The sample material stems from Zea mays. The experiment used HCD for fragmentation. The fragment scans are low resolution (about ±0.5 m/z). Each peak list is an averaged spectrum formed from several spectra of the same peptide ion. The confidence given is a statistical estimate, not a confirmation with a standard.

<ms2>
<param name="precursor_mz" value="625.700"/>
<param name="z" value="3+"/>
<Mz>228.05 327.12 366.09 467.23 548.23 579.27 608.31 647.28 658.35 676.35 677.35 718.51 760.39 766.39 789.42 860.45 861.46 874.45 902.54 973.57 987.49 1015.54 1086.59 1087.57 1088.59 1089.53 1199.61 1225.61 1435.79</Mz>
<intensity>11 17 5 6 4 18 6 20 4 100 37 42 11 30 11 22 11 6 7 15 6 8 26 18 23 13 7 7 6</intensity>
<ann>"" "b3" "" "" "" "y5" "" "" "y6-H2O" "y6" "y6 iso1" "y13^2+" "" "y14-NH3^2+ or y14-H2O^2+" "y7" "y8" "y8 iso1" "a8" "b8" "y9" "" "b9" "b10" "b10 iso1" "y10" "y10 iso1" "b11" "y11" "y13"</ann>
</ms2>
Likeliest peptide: VINIPLHDIAIPLSGFR
Certainty: 0.99
Theoretical neutral mass: 1874.0778 Da; Backbone bonds with an ion: 9 of 16